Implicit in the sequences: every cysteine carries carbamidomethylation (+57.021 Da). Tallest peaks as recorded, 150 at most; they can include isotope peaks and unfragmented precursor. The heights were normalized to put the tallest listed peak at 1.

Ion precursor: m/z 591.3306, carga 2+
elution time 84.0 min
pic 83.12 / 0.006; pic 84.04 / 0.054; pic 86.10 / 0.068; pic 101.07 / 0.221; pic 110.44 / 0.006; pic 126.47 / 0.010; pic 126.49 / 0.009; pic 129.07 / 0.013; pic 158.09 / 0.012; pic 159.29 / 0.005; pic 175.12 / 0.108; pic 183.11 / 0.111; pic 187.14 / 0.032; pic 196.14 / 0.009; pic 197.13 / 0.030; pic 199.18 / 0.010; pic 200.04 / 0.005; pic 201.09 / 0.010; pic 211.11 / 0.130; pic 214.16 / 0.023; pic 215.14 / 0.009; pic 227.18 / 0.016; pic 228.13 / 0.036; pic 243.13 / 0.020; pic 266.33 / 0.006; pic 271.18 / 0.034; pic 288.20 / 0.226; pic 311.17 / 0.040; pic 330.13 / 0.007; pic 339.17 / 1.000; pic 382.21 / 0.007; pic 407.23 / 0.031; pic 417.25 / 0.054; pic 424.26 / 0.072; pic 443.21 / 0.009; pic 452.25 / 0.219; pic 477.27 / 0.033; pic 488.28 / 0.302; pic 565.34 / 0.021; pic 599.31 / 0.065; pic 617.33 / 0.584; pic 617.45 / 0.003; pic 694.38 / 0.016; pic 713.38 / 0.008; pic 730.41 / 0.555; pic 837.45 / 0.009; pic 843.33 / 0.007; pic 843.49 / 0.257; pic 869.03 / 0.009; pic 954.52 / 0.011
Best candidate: [-17.0265]-QVQLLEAEIR, 0.99
Elemental formula: C52H88N14O17
Calculated mass: 1180.6452 Da
Precursor mass error: +1.2 ppm
Matched intensity: 95%
Bonds covered: 8 of 9
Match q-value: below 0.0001
Source protein: Serine/threonine-protein phosphatase (SMACR_00134, A0A8S8ZSG0)
Protein's organism: Sordaria macrospora
Observed mass: 1180.647 Da
Residues whose order the peaks leave open: Q1-V2
Assignments: 84.04 a1, 86.10 imm(L/I), 101.07 imm(Q), 158.09 y1-NH3, 175.12 y1, 183.11 a2, 199.18 internal LL-CO, 201.09 internal EA, 211.11 b2, 215.14 internal LE-CO, 227.18 internal LL, 228.13 internal VQ, 243.13 internal LE, 271.18 y2-NH3, 288.20 y2, 311.17 a3, 330.13 internal EAE, 339.17 b3, 417.25 y3, 424.26 a4, 443.21 internal LEAE, 452.25 b4, 477.27 y8-H2O++, 488.28 y4, 565.34 b5, 599.31 y5-H2O, 617.33 y5, 694.38 b6, 713.38 y6-NH3, 730.41 y6, 843.49 y7, 954.52 y8-NH3

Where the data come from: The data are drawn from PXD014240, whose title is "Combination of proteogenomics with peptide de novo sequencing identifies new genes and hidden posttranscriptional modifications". Organism(s): Sordaria macrospora. Experimental condition: strain: R19027 (wild type); genotype: wild type; genome: PRJNA391581; material: mycelium; time: 7 days; medium: BMM liquid medium; method: trypsin digestion, pH 8. Protein digestion was performed with trypsin.